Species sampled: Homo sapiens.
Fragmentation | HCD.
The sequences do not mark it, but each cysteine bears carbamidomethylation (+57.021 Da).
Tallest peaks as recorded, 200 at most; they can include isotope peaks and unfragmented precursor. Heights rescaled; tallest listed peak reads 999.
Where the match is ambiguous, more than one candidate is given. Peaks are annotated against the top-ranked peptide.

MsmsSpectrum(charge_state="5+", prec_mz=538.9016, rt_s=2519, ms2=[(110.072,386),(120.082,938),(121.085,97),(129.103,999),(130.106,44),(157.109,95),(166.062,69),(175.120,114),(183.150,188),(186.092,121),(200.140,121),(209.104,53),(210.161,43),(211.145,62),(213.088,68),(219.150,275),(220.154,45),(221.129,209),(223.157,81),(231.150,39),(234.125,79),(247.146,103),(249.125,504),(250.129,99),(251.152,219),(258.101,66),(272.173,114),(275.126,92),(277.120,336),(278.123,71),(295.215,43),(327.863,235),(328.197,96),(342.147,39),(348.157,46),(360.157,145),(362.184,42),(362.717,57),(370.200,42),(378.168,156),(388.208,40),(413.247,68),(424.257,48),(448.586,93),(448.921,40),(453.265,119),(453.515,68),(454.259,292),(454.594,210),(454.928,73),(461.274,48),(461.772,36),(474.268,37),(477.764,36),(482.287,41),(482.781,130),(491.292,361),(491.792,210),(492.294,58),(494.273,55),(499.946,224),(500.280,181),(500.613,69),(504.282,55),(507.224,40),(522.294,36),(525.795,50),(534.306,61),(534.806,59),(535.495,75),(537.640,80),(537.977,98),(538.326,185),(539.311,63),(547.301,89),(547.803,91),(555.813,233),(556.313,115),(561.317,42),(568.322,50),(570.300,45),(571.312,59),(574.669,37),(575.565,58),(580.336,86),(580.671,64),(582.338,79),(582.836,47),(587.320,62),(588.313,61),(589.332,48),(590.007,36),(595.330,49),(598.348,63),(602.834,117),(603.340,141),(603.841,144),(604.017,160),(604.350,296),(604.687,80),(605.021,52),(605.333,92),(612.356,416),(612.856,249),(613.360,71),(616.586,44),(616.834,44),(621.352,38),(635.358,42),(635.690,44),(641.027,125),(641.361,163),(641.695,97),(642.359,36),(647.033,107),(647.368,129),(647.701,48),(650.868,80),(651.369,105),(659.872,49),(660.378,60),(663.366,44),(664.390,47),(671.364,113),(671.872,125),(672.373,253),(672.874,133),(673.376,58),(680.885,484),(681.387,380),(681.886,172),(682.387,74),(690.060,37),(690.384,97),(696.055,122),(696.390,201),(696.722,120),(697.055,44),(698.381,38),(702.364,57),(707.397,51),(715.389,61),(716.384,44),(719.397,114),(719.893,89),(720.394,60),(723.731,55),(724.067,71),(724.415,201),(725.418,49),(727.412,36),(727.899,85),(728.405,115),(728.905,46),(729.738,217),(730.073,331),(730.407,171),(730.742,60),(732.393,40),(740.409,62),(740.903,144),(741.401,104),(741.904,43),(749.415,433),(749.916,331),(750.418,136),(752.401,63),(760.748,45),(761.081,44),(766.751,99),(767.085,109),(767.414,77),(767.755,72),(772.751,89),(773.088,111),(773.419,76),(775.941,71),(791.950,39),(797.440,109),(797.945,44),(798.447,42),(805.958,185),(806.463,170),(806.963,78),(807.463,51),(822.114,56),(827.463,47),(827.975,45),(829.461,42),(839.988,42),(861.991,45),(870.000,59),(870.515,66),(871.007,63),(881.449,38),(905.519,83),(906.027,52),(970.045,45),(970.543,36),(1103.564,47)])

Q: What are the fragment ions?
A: 110.072 -> imm H; 120.082 -> imm F; 121.085 -> imm F isotope; 157.109 -> y1-H2O; 175.120 -> y1; 200.140 -> int(AK); 210.161 -> b2-H2O; 211.145 -> b2-NH3; 219.150 -> int(VF-CO); 220.154 -> int(VF-CO) isotope; 221.129 -> int(TF-CO); 223.157 -> int(IH-CO); 247.146 -> int(VF); 249.125 -> int(TF); 250.129 -> int(TF) isotope; 251.152 -> int(IH); 272.173 -> y2; 275.126 -> int(HH); 277.120 -> int(FE); 278.123 -> int(FE) isotope; 327.863 -> y8^3+; 328.197 -> y8^3+ isotope; 348.157 -> int(FEA); 360.157 -> int(FET-H2O); 362.717 -> y6^2+; 378.168 -> int(FET); 388.208 -> int(IHH); 454.259 -> y11^3+; 454.594 -> y11^3+ isotope; 454.928 -> y11^3+ 2nd isotope; 482.287 -> y8-H2O^2+; 482.781 -> y8-NH3^2+; 491.292 -> y8^2+; 491.792 -> y8^2+ isotope; 492.294 -> y8^2+ 2nd isotope; 499.946 -> y12^3+; 500.280 -> y12^3+ isotope; 500.613 -> y12^3+ 2nd isotope; 504.282 -> b4; 535.495 -> precursor-NH3^5+; 538.326 -> y4-H2O; 547.301 -> y9-NH3^2+; 547.803 -> y9-NH3^2+ isotope; 555.813 -> y9^2+; 556.313 -> y9^2+ isotope; 580.336 -> y14^3+; 580.671 -> y14^3+ isotope; 587.320 -> b5-H2O; 603.841 -> y10-NH3^2+; 604.017 -> y15^3+; 604.350 -> y15^3+ isotope; 604.687 -> y15^3+ 2nd isotope; 605.021 -> y15^3+ 3rd isotope; 605.333 -> b5; 612.356 -> y10^2+; 612.856 -> y10^2+ isotope; 613.360 -> y10^2+ 2nd isotope; 647.033 -> y16^3+; 647.368 -> y16^3+ isotope; 647.701 -> y16^3+ 2nd isotope; 672.373 -> y11-NH3^2+; 672.874 -> y11-NH3^2+ isotope; 673.376 -> precursor^4+; 680.885 -> y11^2+; 681.387 -> y11^2+ isotope; 681.886 -> y11^2+ 2nd isotope; 682.387 -> y11^2+ 3rd isotope; 696.055 -> y17^3+; 696.390 -> y17^3+ isotope; 696.722 -> y17^3+ 2nd isotope; 697.055 -> y17^3+ 3rd isotope; 707.397 -> y6-NH3; 729.738 -> y18^3+; 730.073 -> y18^3+ isotope; 730.407 -> y18^3+ 2nd isotope; 730.742 -> y18^3+ 3rd isotope; 740.409 -> y12-H2O^2+; 740.903 -> y12-NH3^2+; 741.401 -> y12-NH3^2+ isotope; 741.904 -> y12-NH3^2+ 2nd isotope; 749.415 -> y12^2+; 749.916 -> y12^2+ isotope; 750.418 -> y12^2+ 2nd isotope; 752.401 -> b6; 772.751 -> y19^3+; 773.088 -> y19^3+ isotope; 773.419 -> y19^3+ 2nd isotope; 797.440 -> y13-NH3^2+; 797.945 -> y13-NH3^2+ isotope; 798.447 -> y13-NH3^2+ 2nd isotope; 805.958 -> y13^2+; 806.463 -> y13^2+ isotope; 806.963 -> y13^2+ 2nd isotope; 807.463 -> y13^2+ 3rd isotope; 870.000 -> y14^2+; 881.449 -> b7; 905.519 -> y15^2+; 906.027 -> y15^2+ isotope; 970.045 -> y16^2+; 970.543 -> y16^2+ isotope

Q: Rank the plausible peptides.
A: KVFETFEAKIHHLETRPAQRPR
Chance of being right: 99%

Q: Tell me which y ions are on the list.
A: y1, y2, y6, y8, y9, y10, y11, y12, y13, y14, y15, y16, y17, y18 and y19.